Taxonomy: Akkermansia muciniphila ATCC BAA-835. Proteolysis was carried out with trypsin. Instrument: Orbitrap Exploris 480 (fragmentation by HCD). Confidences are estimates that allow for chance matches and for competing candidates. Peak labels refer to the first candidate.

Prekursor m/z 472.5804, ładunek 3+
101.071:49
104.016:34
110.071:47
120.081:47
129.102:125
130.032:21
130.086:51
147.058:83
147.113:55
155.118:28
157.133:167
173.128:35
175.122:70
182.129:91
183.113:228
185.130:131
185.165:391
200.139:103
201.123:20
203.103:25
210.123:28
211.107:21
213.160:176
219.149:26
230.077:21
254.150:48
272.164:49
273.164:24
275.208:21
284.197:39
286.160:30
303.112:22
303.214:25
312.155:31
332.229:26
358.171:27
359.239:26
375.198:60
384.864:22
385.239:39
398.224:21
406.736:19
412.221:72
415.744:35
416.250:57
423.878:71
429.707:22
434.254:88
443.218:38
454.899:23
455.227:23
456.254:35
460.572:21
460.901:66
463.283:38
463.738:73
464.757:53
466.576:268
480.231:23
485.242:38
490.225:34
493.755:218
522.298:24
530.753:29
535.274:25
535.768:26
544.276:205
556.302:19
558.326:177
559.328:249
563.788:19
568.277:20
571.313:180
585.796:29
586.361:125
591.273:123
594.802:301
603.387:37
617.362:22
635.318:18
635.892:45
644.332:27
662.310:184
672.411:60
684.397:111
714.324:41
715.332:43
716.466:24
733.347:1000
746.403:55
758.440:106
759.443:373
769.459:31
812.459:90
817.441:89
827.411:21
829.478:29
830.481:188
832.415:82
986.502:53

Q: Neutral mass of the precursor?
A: Take the m/z, subtract 1.00728, multiply what remains by 3, and you get 1414.719 Da.

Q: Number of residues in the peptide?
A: 11 amino acid residues.

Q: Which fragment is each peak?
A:
- y1 +K, 147.11
- y2 +R, 303.21
- y3 +M, 434.25
- y4 +H, 571.31
- y4 2+, 286.16
- y5 +L, 684.40
- y6 +Q, 812.46
- y6 2+, 406.74
- y7 +C(+71.04), 986.50
- y7 2+, 493.76
- y8 2+ +T, 544.28
- y9 2+ +T, 594.80
- y10 2+ +V, 644.33
- b10 2+, 635.32
- y1-H2O, 129.10
- y1-NH3, 130.09
- y7-NH3 2+, 485.24
- y8-H2O 2+, 535.27
- y8-NH3 2+, 535.77
- y9-H2O 2+, 585.80
- b2-H2O, 210.12
- b2-NH3, 211.11
- b3-NH3, 312.16
- b4-H2O, 412.22
- b6-H2O, 714.32
- b7-H2O, 827.41
- a1, 101.07
- a2, 200.14
- p-H2O 3+, 466.58
- H immonium, 110.07

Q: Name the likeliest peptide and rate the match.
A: QVTTC(+71.04)QLHMRK
Certainty: 90%

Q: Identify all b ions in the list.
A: b10.

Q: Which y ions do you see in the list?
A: y1, y2, y3, y4, y5, y6, y7, y8, y9 and y10.

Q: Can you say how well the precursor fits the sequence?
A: m/z calculated: 472.5797. Resulting error: +1.4 ppm.

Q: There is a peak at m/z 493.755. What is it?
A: Assignment for m/z 493.755: y7 2+, i.e. the last 7 residues (CQLHMRK), charge 2+.